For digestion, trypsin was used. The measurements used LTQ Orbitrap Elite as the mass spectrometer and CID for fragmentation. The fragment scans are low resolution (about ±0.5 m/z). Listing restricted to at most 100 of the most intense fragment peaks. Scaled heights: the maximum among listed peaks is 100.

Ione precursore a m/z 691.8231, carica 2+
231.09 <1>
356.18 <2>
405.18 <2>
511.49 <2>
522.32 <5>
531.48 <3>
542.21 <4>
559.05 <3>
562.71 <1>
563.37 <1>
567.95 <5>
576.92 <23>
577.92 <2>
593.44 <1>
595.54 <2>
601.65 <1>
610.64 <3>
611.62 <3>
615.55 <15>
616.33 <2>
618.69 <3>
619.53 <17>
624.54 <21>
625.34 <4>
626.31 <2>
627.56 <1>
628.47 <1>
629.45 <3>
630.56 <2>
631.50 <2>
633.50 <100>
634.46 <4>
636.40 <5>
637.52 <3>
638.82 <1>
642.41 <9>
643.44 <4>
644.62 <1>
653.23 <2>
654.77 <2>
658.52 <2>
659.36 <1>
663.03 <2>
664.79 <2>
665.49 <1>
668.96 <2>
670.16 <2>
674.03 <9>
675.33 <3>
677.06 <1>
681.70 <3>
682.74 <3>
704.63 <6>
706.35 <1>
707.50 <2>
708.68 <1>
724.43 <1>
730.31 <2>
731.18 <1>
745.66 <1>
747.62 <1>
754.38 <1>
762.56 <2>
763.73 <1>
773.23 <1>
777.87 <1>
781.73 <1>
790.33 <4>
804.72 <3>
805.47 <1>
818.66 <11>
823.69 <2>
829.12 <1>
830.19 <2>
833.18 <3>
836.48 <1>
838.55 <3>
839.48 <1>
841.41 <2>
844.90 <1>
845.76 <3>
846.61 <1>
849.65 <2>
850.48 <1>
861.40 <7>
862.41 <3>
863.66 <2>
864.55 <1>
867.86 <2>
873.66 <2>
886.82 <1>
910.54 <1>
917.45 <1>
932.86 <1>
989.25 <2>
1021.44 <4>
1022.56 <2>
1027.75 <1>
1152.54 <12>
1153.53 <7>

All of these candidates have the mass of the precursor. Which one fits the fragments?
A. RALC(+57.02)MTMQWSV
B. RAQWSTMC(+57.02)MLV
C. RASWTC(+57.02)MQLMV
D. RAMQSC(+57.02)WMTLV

Option B, RAQWSTMC(+57.02)MLV.

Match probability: 99%
Peak annotations:
356.18  b3
522.32  y4
542.21  b4
576.92  b9 2+
624.54  b10-H2O 2+
629.45  b5
633.50  b10 2+
730.31  b6
731.18  b6 isotope
841.41  y7
861.40  b7
862.41  b7 isotope
1021.44  b8
1022.56  b8 isotope
1152.54  b9
1153.53  b9 isotope